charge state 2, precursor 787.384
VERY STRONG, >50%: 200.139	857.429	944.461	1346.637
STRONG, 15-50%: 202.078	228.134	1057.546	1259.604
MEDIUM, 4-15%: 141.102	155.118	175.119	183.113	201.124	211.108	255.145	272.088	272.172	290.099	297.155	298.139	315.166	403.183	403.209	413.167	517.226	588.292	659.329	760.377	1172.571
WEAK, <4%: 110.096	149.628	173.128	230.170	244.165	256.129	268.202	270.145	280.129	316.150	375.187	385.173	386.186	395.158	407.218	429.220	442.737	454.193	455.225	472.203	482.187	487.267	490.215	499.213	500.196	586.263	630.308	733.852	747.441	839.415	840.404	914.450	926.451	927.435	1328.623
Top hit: NISSDISPTAGQMPR (prob. 0.99)
Mods: none; Formula: C64H108N20O24S; Theoretical neutral mass: 1572.7566 Da; Intensity explained: 84%; Order not fixed by the main ion series: N1-I2, G11-Q12
Peak annotations:
internal IS-CO	173.13
y1	175.12
internal IS-H2O	183.11
a2	200.14
internal IS	201.12
b2-NH3	211.11
b2	228.13
y2-NH3	255.15
internal PTA	270.15
internal SSD-H2O	272.09
y2	272.17
internal SSD	290.10
b3-H2O	297.16
b3-NH3	298.14
b3	315.17
internal SDI	316.15
b4-NH3	385.17
y3-NH3	386.19
internal ISSD	403.18
y3	403.21
y8^2	429.22
internal PTAGQ	455.23
b5-H2O	499.21
b5-NH3	500.20
b5	517.23
internal PTAGQM	586.26
y5	588.29
b6	630.31
y6	659.33
y7	760.38
y8-H2O	839.42
y8-NH3	840.40
y8	857.43
y9-H2O	926.45
y9-NH3	927.44
y9	944.46
y10	1057.55
y11	1172.57
y12	1259.60
y13-H2O	1328.62
y13	1346.64

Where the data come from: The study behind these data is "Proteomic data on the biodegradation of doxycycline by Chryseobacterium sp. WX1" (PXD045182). The sample comes from Chryseobacterium sp. P567. Conditions of this sample: strain: WX1; material: cells; time: 24 h; medium: doxycycline degradation medium. The digesting enzyme was trypsin. Tandem mass spectra were obtained on Orbitrap Exploris 480 by means of HCD fragmentation.